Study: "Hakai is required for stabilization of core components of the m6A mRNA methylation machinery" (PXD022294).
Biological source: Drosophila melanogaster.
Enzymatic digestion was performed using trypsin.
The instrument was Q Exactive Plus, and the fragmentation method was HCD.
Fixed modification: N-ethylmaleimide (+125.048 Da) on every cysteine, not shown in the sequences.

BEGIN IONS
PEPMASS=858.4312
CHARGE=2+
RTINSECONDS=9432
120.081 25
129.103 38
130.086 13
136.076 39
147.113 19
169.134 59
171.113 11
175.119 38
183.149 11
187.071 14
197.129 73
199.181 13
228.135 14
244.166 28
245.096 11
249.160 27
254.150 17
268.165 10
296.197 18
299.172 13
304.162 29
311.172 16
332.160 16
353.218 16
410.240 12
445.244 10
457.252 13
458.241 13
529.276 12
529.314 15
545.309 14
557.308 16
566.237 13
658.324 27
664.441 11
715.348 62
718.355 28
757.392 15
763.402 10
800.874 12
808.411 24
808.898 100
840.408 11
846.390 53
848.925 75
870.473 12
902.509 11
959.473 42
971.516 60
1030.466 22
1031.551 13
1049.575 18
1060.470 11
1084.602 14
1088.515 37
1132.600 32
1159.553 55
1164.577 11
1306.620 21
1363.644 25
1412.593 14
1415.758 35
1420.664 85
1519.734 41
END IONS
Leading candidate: VPVGGFAELMGSNGPQR (prob. 99%)
Mods: none
Precursor error: +1.0 ppm
Explained intensity: 55%
Organism: Drosophila melanogaster
Order taken from the database: S12-N13, G14-Q16
Peak labels: 120.081 [immonium F]; 169.134 [a2]; 175.119 [y1]; 197.129 [b2]; 254.150 [internal PVG]; 296.197 [b3]; 311.172 [internal PVGG]; 353.218 [b4]; 410.240 [b5]; 457.252 [y4]; 458.241 [internal PVGGF]; 529.276 [internal PVGGFA]; 529.314 [a6]; 557.308 [b6]; 658.324 [y6]; 715.348 [y7]; 757.392 [b8]; 808.898 [y16++]; 846.390 [y8]; 870.473 [b9]; 959.473 [y9]; 1088.515 [y10]; 1159.553 [y11]; 1306.620 [y12]; 1363.644 [y13]; 1420.664 [y14]; 1519.734 [y15]